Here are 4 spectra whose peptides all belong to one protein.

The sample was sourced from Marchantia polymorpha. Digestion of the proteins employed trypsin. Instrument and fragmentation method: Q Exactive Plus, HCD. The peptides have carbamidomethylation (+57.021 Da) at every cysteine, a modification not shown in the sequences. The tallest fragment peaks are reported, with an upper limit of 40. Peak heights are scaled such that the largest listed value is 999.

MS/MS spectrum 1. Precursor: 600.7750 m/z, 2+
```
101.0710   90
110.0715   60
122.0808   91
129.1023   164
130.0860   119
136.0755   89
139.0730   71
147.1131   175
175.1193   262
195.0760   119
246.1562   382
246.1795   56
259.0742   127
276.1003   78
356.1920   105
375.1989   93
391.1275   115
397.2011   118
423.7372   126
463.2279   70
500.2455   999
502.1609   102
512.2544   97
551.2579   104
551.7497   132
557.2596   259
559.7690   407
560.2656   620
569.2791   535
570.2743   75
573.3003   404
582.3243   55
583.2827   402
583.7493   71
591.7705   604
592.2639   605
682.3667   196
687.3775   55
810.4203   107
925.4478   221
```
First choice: QM[+15.9949]DQLGHEAR
P(correct): 99%
Peak assignments:
175.1193: y(1)
246.1562: y(2)
375.1989: y(3)
512.2544: y(4)
569.2791: y(5)
682.3667: y(6)
810.4203: y(7)
925.4478: y(8)
463.2279: y(8)^2
276.1003: b(2)
391.1275: b(3)
397.2011: y(7)-NH3^2
259.0742: b(2)-NH3
502.1609: b(4)-NH3
101.0710: a(1)
591.7705: precursor-H2O^2
592.2639: precursor-NH3^2
110.0715: imm. H

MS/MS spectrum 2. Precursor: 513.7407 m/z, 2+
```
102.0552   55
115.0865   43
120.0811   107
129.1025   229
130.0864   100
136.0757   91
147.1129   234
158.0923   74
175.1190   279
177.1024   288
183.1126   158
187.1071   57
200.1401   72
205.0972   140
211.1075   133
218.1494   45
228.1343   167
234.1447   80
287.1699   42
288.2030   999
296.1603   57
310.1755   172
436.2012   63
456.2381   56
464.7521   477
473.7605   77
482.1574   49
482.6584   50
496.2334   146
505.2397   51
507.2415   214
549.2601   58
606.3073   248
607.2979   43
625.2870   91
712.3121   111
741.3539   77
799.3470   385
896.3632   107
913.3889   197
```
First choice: LNSSEGEYK
P(correct): 99%
Peak assignments:
147.1129: y(1)
310.1755: y(2)
625.2870: y(5)
712.3121: y(6)
799.3470: y(7)
913.3889: y(8)
228.1343: b(2)
129.1025: y(1)-H2O
130.0864: y(1)-NH3
896.3632: y(8)-NH3
211.1075: b(2)-NH3
200.1401: a(2)
287.1699: a(3)
102.0552: imm. E
136.0757: imm. Y

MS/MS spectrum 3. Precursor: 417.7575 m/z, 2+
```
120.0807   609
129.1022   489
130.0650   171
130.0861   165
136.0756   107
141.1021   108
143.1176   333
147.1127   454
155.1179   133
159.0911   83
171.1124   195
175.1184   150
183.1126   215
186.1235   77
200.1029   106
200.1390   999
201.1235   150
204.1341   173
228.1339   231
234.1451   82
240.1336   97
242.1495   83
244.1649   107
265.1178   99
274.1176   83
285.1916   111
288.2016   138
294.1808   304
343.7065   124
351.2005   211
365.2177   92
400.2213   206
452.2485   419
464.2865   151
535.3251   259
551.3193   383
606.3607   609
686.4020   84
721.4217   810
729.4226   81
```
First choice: IGIVTFGK
P(correct): 99%
Peak assignments:
147.1127: y(1)
204.1341: y(2)
351.2005: y(3)
452.2485: y(4)
551.3193: y(5)
721.4217: y(7)
171.1124: b(2)
129.1022: y(1)-H2O
130.0861: y(1)-NH3
186.1235: y(2)-H2O
143.1176: a(2)
120.0807: imm. F

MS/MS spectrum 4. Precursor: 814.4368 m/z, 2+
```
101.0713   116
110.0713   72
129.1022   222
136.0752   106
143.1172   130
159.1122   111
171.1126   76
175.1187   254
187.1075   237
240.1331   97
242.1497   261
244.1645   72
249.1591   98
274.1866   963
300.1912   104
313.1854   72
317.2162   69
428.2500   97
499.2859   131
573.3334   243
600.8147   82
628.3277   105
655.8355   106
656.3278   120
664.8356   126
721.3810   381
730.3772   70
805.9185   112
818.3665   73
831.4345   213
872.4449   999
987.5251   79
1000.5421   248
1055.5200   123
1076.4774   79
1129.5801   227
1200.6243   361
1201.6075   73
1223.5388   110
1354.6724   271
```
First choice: SVLQAEKPSDLADVR
P(correct): 99%
Peak assignments:
175.1187: y(1)
274.1866: y(2)
573.3334: y(5)
872.4449: y(8)
1000.5421: y(9)
1129.5801: y(10)
1200.6243: y(11)
600.8147: y(11)^2
664.8356: y(12)^2
721.3810: y(13)^2
187.1075: b(2)
300.1912: b(3)
428.2500: b(4)
499.2859: b(5)
628.3277: b(6)
1354.6724: b(13)
655.8355: y(12)-H2O^2
656.3278: y(12)-NH3^2
159.1122: a(2)
805.9185: precursor-NH3^2
242.1497: LQ internal
313.1854: LQA internal
101.0713: imm. Q

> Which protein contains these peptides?
Protein transport protein SEC23 (AXG93_3719s1380, A0A176VM71).

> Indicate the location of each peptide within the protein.
LNSSEGEYK (310-318), IGIVTFGK (393-400), QMDQLGHEAR (539-548), SVLQAEKPSDLADVR (719-733).

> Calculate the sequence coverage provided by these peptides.
The protein has 957 residues and they cover 42 of them (4%).